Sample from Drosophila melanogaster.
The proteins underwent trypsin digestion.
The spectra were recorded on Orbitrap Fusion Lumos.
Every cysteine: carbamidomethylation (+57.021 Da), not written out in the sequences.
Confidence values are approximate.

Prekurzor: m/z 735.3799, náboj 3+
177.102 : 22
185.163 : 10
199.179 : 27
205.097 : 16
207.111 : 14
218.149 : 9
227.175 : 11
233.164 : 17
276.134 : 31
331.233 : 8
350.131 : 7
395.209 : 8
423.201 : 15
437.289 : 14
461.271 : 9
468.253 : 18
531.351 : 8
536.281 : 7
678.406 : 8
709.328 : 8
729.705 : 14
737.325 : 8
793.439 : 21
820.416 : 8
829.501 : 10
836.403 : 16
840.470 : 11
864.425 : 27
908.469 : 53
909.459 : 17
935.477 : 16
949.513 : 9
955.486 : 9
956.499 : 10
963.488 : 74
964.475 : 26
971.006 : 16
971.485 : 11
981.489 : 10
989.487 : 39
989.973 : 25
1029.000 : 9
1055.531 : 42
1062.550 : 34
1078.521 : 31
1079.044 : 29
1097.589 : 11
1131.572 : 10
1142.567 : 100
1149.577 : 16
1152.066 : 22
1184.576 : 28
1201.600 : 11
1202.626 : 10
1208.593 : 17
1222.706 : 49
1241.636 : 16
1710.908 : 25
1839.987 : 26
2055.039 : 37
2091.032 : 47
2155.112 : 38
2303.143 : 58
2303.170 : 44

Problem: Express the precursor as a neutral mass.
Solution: Computed: 2203.118 Da. Method: (m/z − 1.00728) × 3.

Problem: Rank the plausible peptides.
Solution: ILDVNHDGVVSFDDFSLLAK
Match confidence: 99%
Competing matches: none in contention

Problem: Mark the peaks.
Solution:
mz,ion
199.18,a2
218.15,y2
227.18,b2
331.23,y3
350.13,SFD internal
461.27,FSLL internal
531.35,y5
678.41,y6
729.71,precursor-NH3+++
793.44,y7
864.43,b8
908.47,y8
963.49,b9
989.49,y18++
1055.53,y9
1062.55,b10
1131.57,b11-H2O
1142.57,y10
1149.58,b11
1241.64,y11
2091.03,y19

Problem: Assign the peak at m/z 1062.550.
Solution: The identity of the m/z 1062.550 peak is b10: the first 10 residues (ILDVNHDGVV), charge 1+.